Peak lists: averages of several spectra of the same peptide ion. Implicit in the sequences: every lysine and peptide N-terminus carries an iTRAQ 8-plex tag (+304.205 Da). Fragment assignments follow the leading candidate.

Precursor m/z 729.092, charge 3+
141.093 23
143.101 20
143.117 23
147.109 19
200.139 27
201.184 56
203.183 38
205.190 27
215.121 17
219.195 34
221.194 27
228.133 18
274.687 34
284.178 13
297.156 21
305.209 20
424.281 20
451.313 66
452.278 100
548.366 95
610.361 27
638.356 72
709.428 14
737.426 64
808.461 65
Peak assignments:
451.313	y(1)
548.366	y(2)
274.687	y(2)++
452.278	b(1)
638.356	b(2)
737.426	b(3)
808.461	b(4)
424.281	a(1)
610.361	a(2)
709.428	a(3)
200.139	internal-IN-CO
228.133	internal-IN
305.209	intact tag
Top candidate: FWVALGDGINLFPK
Confidence: high
Modified residues: only the fixed ones | Molecular formula: C92[13C]14H161N23[15N]2O24 | Intensity explained: 66% | Backbone bonds with an ion: 6 of 13 | Residues whose order the peaks leave open: L5-F12

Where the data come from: The analysed material came from Arabidopsis thaliana. The fragments were produced by HCD.